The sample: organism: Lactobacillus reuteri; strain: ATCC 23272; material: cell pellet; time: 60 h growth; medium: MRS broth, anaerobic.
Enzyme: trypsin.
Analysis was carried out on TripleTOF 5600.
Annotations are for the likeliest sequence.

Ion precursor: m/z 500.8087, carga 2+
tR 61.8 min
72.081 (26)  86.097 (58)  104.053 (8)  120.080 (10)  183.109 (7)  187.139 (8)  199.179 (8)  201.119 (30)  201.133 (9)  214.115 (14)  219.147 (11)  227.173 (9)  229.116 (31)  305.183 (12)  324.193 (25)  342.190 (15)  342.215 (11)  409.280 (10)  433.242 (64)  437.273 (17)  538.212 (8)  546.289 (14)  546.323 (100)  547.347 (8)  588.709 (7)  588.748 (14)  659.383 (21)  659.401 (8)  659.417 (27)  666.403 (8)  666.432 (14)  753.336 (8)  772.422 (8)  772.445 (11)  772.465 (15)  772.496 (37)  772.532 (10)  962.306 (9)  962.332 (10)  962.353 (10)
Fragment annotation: y_3 (305.183) | y_5 (433.242) | y_6 (546.323) | y_7 (659.401) | y_8 (772.496) | b_2 (229.116) | b_3 (342.190) | b_3-H2O (324.193) | b_4-H2O (437.273) | a_2 (201.119) | internal-LI-CO (199.179) | internal-LI (227.173) | imm(V) (72.081) | imm(L/I) (86.097)
Proposed sequence: EVLILGATGK
Posterior probability: 0.99
Formula: C45H81N11O14
Monoisotopic mass: 999.5964 Da
Error: +6.4 ppm
Bonds covered: 5 of 9
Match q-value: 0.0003
Taxon: Limosilactobacillus reuteri
Measured neutral mass: 999.603 Da
Residues whose order the peaks leave open: E1-V2, G6-A7, T8-K10